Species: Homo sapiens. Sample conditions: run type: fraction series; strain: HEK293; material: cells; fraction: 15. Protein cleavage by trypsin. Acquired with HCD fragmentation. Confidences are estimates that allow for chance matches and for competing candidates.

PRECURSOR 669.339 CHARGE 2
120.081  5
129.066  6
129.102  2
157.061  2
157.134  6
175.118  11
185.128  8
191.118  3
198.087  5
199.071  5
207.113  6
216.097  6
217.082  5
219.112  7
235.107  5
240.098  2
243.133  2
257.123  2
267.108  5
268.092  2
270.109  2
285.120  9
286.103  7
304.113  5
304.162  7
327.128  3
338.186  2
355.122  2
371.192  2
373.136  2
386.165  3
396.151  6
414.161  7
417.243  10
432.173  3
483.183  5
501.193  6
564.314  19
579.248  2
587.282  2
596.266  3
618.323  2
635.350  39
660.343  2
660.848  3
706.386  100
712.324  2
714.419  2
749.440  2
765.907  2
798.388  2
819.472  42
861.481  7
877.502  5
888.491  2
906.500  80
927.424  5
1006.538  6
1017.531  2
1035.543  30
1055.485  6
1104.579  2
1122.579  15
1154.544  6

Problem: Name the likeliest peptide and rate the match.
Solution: AGSSESIAAFIQ[+0.9840]R (0.99)

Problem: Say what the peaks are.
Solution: 120.081 immonium F, 129.066 b2, 157.134 internal IA-CO, 175.118 y1, 185.128 internal IA, 191.118 internal AF-CO, 198.087 b3-H2O, 199.071 internal SE-H2O, 216.097 b3, 217.082 internal SE, 219.112 internal AF, 243.133 internal IQ[+0.9840], 285.120 b4-H2O, 286.103 internal SSE-H2O, 304.113 internal SSE, 304.162 y2, 414.161 b5-H2O, 417.243 y3, 432.173 b5, 501.193 b6-H2O, 564.314 y4, 618.323 y5-NH3, 635.350 y5, 706.386 y6, 819.472 y7, 888.491 y8-H2O, 906.500 y8, 1017.531 y9-H2O, 1035.543 y9, 1104.579 y10-H2O, 1122.579 y10